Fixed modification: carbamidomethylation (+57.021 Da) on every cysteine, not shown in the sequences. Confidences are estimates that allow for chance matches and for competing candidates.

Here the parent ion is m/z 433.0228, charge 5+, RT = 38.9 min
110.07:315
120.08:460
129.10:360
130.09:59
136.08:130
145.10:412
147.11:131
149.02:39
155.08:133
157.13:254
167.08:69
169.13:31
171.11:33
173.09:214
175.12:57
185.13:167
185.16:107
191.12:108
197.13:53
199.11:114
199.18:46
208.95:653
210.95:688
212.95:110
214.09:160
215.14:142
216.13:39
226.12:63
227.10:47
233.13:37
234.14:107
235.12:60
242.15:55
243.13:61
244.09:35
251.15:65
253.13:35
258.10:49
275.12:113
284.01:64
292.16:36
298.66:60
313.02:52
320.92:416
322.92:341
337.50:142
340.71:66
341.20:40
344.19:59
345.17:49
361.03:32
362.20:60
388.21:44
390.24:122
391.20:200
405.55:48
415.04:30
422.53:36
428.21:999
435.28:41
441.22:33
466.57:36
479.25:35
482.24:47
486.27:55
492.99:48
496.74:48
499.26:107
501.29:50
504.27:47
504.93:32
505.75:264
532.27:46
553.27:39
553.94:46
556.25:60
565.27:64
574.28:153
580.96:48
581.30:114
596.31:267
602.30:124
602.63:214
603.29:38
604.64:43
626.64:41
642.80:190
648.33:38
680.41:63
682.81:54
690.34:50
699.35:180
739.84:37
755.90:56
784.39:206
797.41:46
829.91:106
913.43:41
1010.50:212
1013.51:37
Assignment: LATAFM(ox)IIHHPESTPHQSK
Match confidence: very high
Molecular formula: C96H149N27O28S
Error: -0.5 ppm
Bonds covered: 15 of 18
Species: Homo sapiens
Observed mass: 2160.078 Da
Peaks accounted for: 110.07: H immonium, 120.08: F immonium, 129.10: y1-H2O, 130.09: y1-NH3, 147.11: y1, 157.13: a2, 173.09: y3-NH3^2, 185.13: b2, 216.13: y2-H2O, 234.14: y2, 298.66: y5^2, 337.50: y9^3, 344.19: y3-H2O, 345.17: y3-NH3, 362.20: y3, 388.21: internal-IHH, 391.20: internal-ATAF, 466.57: y12^3, 486.27: b5-H2O, 496.74: y9-H2O^2, 499.26: y4, 505.75: y9^2, 553.27: y14^3, 565.27: y10-H2O^2, 574.28: y10^2, 596.31: y5, 602.30: y15^3, 602.63: y15^3 M+1, 642.80: y11^2, 690.34: y12-H2O^2, 699.35: y12^2, 755.90: y13^2, 784.39: y7, 913.43: y8, 1010.50: y9

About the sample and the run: The biological source of the sample is Homo sapiens. Precursor fragmentation: HCD.